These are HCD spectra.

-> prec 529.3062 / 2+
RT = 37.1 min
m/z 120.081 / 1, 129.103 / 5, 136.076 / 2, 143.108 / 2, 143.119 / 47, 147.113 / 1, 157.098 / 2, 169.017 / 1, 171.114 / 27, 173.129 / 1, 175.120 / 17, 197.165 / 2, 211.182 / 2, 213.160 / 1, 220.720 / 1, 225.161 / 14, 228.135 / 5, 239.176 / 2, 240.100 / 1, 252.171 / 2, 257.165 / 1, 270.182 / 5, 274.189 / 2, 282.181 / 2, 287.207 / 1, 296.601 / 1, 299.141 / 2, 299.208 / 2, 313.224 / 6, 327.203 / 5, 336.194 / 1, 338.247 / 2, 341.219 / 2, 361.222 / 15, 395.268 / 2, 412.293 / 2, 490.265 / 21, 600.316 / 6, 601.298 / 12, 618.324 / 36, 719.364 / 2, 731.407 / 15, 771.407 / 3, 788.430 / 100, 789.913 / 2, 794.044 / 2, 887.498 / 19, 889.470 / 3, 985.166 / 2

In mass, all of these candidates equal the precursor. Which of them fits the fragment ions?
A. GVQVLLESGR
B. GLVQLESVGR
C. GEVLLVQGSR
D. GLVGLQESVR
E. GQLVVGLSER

D, sequence GLVGLQESVR.

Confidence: 99%
Identified fragments: 129.103 VG-CO internal, 143.119 a2, 157.098 VG internal, 171.114 b2, 175.120 y1, 213.160 LV internal, 252.171 b3-H2O, 257.165 y2-NH3, 270.182 b3, 274.189 y2, 299.208 a4, 327.203 b4, 361.222 y3, 490.265 y4, 600.316 y5-H2O, 601.298 y5-NH3, 618.324 y5, 731.407 y6, 771.407 y7-NH3, 788.430 y7, 887.498 y8